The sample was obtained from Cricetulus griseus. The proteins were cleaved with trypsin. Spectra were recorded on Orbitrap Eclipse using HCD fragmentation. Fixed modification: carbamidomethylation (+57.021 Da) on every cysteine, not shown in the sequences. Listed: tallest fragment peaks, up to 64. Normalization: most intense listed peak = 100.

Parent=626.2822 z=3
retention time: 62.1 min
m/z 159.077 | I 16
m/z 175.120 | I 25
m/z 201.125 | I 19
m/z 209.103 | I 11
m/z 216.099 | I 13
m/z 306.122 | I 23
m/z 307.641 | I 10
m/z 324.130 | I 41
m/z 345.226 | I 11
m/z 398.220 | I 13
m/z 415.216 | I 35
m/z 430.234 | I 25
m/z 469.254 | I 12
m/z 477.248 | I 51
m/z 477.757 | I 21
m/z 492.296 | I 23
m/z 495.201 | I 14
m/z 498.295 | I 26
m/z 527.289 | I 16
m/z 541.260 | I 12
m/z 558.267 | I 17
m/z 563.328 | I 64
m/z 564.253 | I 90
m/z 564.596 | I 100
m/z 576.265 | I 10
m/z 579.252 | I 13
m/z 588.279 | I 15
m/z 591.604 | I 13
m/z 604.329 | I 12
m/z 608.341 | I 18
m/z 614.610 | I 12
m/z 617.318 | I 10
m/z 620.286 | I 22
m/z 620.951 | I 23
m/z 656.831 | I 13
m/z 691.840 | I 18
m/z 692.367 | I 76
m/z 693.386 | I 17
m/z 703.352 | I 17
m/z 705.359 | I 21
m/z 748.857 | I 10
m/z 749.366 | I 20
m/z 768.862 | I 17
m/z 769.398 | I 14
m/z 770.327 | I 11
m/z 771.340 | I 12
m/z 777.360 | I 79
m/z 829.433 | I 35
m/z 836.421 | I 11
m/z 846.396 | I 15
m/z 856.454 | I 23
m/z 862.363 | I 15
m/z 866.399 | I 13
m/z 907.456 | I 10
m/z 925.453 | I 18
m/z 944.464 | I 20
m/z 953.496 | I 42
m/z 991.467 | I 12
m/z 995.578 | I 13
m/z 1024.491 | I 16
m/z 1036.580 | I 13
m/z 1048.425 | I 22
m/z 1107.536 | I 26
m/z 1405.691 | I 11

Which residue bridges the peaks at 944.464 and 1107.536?
The spacing of 163.072 matches tyrosine (Y), whose residue mass is 163.063.

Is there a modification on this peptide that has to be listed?
No, none to report.

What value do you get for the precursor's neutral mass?
(m/z − 1.00728) × 3 = 1875.825 Da.

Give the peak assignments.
{"175.120": "y1 +R", "345.226": "y3 +LG", "492.296": "y4 +F", "563.328": "y5 +A", "692.367": "y6 +E", "829.433": "y7 +H", "415.216": "y7 2+", "944.464": "y8 +D", "1107.536": "y9 +Y", "691.840": "y11 2+ +FQ", "748.857": "y12 2+ +N", "777.360": "y13 2+ +G", "324.130": "b3 +DAH", "495.201": "b5 +GN", "770.327": "b7 +FQ", "1048.425": "b9 +YD", "768.862": "y13-NH3 2+", "306.122": "b3-H2O", "159.077": "a2", "620.286": "precursor-H2O 3+"}

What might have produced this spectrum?
1. DAHGNFQYDHEAFLGR (99%)

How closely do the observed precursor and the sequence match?
Calc. m/z 626.2836, error -2.2 ppm.

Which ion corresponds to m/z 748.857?
Peak at m/z 748.857, assigned y12 2+: the last 12 residues (NFQYDHEAFLGR), charge 2+.

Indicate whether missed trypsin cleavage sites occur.
The peptide contains none.

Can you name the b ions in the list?
b3, b5, b7 and b9.